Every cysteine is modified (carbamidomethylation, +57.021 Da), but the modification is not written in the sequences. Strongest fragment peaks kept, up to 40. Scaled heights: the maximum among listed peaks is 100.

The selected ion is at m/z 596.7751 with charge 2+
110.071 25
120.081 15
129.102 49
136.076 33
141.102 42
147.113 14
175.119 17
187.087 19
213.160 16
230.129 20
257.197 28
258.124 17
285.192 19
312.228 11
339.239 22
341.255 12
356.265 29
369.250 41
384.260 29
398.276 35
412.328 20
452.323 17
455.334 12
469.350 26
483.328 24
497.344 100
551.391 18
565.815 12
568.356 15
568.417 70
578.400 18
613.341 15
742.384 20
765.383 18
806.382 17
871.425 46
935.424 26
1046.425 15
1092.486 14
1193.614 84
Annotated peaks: 175.12: y1 +R, 806.38: y7, 935.42: y8 +E, 258.12: b2 +AW, 613.34: y6-CH4SO, 742.38: y7-CH4SO, 871.43: y8-CH4SO, 230.13: a2
Peptide: AWEEAVQGM(ox)R (prob. 0.90)
Modified residues: oxidation on M9; Elemental formula: C50H77N15O17S; Mass error: +1.2 ppm; Explained intensity: 17%; Stretches of unproven order: A1-W2, E4-M9

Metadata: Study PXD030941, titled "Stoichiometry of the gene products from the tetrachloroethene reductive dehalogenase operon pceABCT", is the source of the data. Proteins were digested with trypsin. Spectrometer: Orbitrap Exploris 480.